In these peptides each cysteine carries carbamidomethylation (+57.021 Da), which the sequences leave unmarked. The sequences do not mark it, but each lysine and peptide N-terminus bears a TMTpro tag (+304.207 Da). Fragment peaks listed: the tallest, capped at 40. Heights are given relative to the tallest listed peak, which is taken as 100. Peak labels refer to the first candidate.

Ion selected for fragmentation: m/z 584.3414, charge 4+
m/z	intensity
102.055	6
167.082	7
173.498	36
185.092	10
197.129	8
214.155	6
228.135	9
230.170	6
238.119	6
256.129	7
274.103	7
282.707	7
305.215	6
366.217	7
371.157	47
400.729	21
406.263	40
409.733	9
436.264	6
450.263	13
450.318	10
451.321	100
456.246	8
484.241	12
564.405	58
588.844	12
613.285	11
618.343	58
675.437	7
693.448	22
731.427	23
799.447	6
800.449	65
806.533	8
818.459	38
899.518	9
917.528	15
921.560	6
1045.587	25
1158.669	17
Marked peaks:
E immonium: 102.055
internal-PS-H2O: 167.082
internal-PS: 185.092
internal-VQ: 228.135
internal-PSA-H2O: 238.119
internal-PSA: 256.129
internal-SAD: 274.103
y2++: 282.707
tag ion: 305.215
internal-PSAD: 371.157
b1: 406.263
y1: 451.321
internal-PSADL: 484.241
y2: 564.405
y8++: 588.844
internal-PSADLE: 613.285
b3: 618.343
y3-H2O: 675.437
y3: 693.448
b4: 731.427
b5-H2O: 800.449
y4: 806.533
b5: 818.459
b6-H2O: 899.518
b6: 917.528
y5: 921.560
b7: 1045.587
b8: 1158.669
Peptide call: TPDLSVQLPSADLELK
Est. probability: 0.99
PTMs: only the fixed ones
Monoisotopic mass: 2333.3339 Da
Precursor error: +1.1 ppm
Source protein: AHNAK nucleoprotein 2 (Ahnak2, A0A7N9VR94)
Protein's organism: Mus musculus

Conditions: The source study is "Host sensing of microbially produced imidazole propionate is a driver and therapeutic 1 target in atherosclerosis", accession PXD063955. Species of origin: Mus musculus. Digestion enzyme: trypsin. Data were collected with HCD fragmentation on Orbitrap Fusion.